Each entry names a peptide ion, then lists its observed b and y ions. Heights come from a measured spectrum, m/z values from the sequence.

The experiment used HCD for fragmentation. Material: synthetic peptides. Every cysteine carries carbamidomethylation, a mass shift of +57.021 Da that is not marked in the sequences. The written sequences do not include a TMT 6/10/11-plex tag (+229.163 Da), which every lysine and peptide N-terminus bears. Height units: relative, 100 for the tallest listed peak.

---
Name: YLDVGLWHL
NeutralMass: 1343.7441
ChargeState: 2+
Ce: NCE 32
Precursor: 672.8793
mz_array: [269.161,393.234,455.240,506.318,607.332,621.345,625.346,720.413,724.414,777.434,890.518,1076.598]
intensity_array: [100,6,13,4,15,25,2,7,4,25,49,27]
ann: ["y2","b1","y3","b2","b8^2","b3","y5","b4","y6","b5","b6","b7"]

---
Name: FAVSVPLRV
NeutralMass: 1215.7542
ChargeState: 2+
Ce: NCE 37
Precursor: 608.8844
mz_array: [274.187,377.239,387.271,448.276,484.324,547.344,550.345,583.393,634.376,670.425,733.445,769.493,830.497,840.530,943.581]
intensity_array: [15,95,3,71,39,53,52,10,100,33,77,19,3,39,11]
ann: ["y2","b1","y3","b2","y4","b3","b8^2","y5","b4","y6","b5","y7","b6","y8","b7"]

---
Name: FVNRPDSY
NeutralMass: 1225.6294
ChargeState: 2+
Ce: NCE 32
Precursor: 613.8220
mz_array: [182.081,269.113,373.729,377.239,476.307,479.769,481.193,523.285,590.350,751.337,850.405]
intensity_array: [16,4,16,9,12,100,9,11,8,4,9]
ann: ["y1","y2","b4^2","b1","b2","b6^2","y4","b7^2","b3","y6","y7"]

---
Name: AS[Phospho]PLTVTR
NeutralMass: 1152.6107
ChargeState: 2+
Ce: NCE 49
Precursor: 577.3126
mz_array: [175.119,276.167,295.187,301.207,375.235,468.206,476.283,589.367,678.343,686.420]
intensity_array: [100,19,4,51,11,5,9,3,1,17]
ann: ["y1","y2","y5^2","b1","y3","b2","y4","y5","b4","y6"]